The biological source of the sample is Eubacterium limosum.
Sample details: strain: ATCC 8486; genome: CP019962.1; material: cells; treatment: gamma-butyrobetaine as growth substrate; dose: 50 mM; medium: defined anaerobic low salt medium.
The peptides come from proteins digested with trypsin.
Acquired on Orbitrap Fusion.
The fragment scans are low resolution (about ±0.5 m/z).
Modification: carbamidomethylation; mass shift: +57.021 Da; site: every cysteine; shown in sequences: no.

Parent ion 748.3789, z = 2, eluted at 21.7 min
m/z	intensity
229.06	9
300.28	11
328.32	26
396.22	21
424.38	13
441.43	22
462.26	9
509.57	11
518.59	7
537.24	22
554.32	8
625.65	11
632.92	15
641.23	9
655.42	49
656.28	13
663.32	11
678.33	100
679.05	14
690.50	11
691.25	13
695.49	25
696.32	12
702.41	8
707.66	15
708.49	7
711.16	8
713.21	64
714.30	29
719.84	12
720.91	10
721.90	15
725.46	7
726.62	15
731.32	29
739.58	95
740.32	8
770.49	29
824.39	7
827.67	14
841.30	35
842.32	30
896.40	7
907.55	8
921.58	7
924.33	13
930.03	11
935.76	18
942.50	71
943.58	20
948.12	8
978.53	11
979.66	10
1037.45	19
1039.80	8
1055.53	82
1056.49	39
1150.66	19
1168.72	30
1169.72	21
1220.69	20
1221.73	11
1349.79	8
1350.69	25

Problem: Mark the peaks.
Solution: [(229.06, "b3+"), (300.28, "a4+"), (328.32, "b4+"), (424.38, "b5-NH3+"), (441.43, "b5+"), (537.24, "b6-NH3+"), (554.32, "b6+"), (655.42, "y6+ or b7+"), (711.16, "y14-H2O++"), (726.62, "b8+"), (739.58, "parent-H2O++"), (770.49, "y7+"), (841.30, "y8+"), (942.50, "y9+"), (943.58, "y9+ isotope"), (978.53, "b10+"), (1055.53, "y10+"), (1056.49, "y10+ isotope"), (1150.66, "y11-H2O+"), (1168.72, "y11+"), (1169.72, "y11+ isotope"), (1220.69, "b13+"), (1221.73, "b13+ isotope"), (1349.79, "b14+")]

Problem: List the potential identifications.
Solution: GGNVILTADHGNAEK [very high]